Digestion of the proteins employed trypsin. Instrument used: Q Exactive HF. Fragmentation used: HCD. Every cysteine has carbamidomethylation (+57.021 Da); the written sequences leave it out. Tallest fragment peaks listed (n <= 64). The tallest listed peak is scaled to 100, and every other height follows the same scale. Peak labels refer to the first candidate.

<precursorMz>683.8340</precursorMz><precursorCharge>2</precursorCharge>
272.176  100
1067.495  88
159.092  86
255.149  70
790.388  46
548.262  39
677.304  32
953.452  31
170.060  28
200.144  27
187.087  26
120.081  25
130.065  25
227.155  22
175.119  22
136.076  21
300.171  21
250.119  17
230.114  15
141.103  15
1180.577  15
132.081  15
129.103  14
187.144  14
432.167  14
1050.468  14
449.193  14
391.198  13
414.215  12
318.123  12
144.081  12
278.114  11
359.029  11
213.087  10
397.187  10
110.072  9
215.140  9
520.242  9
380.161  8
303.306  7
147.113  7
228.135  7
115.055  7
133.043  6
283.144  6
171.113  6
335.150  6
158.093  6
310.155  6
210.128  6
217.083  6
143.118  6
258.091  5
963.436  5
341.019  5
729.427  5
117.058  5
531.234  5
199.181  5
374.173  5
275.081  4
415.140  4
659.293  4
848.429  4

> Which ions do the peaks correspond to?
y1 at 175.119, y2 at 335.150, y3 at 449.193, y4 at 548.262, y5 at 677.304, y6 at 790.388, y7 at 953.452, y8 at 1067.495, y9 at 1180.577, b2 at 300.171, b3 at 414.215, y1-NH3 at 158.093, y2-NH3 at 318.123, y3-NH3 at 432.167, y4-NH3 at 531.234, y5-H2O at 659.293, y8-NH3 at 1050.468, b3-NH3 at 397.187, a2 at 272.176, internal IN at 228.135, internal NY-CO at 250.119, internal NC at 275.081, internal NY at 278.114, internal INY at 391.198, internal NYLE at 520.242, immonium C(cam) at 133.043, immonium Y at 136.076, immonium W at 159.092

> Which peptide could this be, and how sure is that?
WINYLEVNCR - 99%